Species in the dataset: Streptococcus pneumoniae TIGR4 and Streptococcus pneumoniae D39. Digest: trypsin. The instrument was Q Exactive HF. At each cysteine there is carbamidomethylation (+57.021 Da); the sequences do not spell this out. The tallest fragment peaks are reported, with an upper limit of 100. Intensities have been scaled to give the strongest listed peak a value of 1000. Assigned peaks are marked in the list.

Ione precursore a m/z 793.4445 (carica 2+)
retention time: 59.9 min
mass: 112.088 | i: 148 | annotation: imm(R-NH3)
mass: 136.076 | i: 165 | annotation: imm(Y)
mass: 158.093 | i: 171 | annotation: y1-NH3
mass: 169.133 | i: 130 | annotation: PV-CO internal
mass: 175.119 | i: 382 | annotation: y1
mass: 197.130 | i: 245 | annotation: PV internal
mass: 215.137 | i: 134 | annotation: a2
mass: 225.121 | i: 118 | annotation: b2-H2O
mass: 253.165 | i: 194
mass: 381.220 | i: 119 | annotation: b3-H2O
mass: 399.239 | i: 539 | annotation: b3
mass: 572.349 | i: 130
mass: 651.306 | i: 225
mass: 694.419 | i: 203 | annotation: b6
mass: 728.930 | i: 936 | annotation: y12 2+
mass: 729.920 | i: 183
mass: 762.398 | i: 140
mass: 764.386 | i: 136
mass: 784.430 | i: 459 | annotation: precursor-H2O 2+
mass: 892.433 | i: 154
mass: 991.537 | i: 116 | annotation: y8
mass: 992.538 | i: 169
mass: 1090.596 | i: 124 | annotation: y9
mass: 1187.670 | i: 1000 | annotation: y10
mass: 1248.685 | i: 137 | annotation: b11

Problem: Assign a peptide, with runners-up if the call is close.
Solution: ELRPVVQLGQQYR (99%)

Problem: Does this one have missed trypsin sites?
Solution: Count: 0.

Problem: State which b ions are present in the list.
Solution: b3, b6 and b11.

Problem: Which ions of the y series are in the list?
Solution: y1, y8, y9, y10 and y12.